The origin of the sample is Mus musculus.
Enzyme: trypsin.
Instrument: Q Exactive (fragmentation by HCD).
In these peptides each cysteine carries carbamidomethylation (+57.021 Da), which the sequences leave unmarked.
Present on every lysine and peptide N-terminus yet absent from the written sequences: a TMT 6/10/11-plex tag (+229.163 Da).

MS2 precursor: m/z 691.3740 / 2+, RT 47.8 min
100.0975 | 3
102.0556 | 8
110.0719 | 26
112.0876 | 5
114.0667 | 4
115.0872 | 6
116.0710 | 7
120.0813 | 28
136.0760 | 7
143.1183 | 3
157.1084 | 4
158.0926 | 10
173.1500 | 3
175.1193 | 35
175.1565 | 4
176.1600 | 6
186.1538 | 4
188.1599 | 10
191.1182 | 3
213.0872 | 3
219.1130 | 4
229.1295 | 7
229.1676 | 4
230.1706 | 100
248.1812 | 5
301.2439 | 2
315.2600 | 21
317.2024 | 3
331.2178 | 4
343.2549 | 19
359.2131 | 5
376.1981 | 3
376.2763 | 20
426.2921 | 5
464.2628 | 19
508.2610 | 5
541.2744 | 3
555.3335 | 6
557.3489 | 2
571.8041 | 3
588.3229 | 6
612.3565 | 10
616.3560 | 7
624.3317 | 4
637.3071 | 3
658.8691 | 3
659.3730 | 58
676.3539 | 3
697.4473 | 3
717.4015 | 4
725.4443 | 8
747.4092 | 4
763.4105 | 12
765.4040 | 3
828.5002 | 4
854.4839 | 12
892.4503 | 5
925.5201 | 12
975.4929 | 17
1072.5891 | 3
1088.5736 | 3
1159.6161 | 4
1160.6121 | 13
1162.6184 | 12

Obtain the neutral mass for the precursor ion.
1380.733 Da, the result of (m/z minus 1.00728) times 2.

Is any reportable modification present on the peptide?
Yes, it bears oxidation on M2.

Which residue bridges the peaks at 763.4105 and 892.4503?
For a gap of 129.0398, the match is glutamate (E), with residue mass 129.0426.

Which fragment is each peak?
y1 +R: 175.1193
y4 +AFA: 464.2628
y7 +GLE: 763.4105
y8 +E: 892.4503
b1 +L: 343.2549
b4 +M(ox)EG: 676.3539
y1-H2O: 157.1084
y1-NH3: 158.0926
y2-NH3: 229.1295
y3-NH3: 376.1981
y9-CH4SO: 975.4929
b2-CH4SO: 426.2921
b3-CH4SO: 555.3335
b4-CH4SO: 612.3565
b5-CH4SO: 725.4443
b6-CH4SO: 854.4839
b7-CH4SO: 925.5201
b8-CH4SO: 1072.5891
a1: 315.2600
prec-CH4SO 2+: 659.3730
Imm-E: 102.0556
Imm-R-NH3: 112.0876
Imm-F: 120.0813
intact tag: 230.1706

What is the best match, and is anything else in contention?
- LM(ox)EGLEAFAR: 99%

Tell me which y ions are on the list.
y1, y4, y7 and y8.

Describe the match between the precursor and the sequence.
We calculate m/z 691.3710, so the error is +4.4 ppm.